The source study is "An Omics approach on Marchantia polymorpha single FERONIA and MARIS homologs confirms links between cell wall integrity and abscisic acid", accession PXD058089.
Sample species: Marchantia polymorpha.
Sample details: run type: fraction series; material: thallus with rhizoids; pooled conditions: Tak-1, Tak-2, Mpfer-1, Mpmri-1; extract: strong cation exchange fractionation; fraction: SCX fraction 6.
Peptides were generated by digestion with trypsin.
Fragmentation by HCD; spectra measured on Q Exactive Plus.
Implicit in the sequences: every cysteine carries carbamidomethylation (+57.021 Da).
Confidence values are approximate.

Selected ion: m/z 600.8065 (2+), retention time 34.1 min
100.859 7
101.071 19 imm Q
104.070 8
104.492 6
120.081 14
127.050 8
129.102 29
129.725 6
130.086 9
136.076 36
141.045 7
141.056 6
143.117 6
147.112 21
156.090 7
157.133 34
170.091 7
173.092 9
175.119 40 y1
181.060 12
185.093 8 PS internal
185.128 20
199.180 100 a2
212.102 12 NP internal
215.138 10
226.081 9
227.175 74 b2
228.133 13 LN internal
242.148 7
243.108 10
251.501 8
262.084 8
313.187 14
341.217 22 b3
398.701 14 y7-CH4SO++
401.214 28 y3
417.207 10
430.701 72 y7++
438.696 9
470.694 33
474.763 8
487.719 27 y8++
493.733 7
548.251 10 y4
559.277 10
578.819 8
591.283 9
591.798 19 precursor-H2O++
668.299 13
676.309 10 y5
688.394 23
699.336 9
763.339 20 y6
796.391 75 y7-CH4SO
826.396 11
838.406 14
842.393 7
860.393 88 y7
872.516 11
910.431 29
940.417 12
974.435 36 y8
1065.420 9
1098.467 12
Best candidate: LLNPSQM[+15.9949]PER (0.99)
Formula: C50H85N15O17S
Mass error: +1.3 ppm
Intensity explained: 55%
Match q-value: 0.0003
Source protein: prolycopene isomerase (Mp_5g24430, A0AAF6BLT6)
Taxon: Marchantia polymorpha
Neutral mass: 1199.598 Da
Stretches of unproven order: P8-E9